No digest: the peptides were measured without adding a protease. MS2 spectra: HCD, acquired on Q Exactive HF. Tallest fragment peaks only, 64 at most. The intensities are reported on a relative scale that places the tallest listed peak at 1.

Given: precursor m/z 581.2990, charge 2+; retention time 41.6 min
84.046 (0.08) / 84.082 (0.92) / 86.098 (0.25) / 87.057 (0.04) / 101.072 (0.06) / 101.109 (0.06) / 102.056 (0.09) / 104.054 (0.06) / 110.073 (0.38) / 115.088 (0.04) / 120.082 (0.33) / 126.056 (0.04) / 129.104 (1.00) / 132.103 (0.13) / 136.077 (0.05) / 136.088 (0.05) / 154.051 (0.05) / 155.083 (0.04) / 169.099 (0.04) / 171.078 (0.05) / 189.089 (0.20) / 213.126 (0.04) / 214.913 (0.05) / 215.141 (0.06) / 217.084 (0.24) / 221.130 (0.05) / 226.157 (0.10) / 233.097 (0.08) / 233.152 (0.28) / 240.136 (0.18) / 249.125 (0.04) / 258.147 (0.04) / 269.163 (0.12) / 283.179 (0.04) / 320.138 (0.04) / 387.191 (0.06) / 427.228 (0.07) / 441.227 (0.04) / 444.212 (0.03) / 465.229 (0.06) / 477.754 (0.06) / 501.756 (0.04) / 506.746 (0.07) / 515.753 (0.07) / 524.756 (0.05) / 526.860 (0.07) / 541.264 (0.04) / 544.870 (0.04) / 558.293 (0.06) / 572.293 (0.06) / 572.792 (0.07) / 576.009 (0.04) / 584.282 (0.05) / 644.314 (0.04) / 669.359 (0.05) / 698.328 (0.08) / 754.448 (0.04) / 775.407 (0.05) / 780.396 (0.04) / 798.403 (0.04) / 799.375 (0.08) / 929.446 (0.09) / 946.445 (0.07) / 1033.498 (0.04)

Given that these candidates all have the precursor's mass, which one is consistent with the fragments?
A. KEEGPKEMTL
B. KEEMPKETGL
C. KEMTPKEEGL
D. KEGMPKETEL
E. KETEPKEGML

A
How many b and y ions does each candidate match? 13 for A, 6 for B, 5 for C, 4 for D and 4 for E.

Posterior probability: 99%
Fragment ions: {"84.08": "Imm-K-NH3", "233.15": "y2", "86.10": "Imm-L/I", "240.14": "b2-H2O", "132.10": "y1", "102.06": "Imm-E", "929.45": "b8", "84.05": "Imm-E-H2O", "572.79": "precursor-NH3²⁺", "515.75": "b9²⁺", "506.75": "b9-H2O²⁺", "104.05": "Imm-M", "101.11": "a1", "387.19": "b3", "215.14": "y2-H2O", "572.29": "precursor-H2O²⁺", "465.23": "b8²⁺", "775.41": "y7", "669.36": "b6", "541.26": "b5", "780.40": "b7-H2O", "258.15": "b2", "798.40": "b7", "283.18": "internal-GPK", "1033.50": "y9", "444.21": "b4"}
Probably mixed in: SEFTNSNNHL [z=2] - b2 217.08, y2 269.16, y5 584.28, y6 698.33, y7 799.38, y8 946.45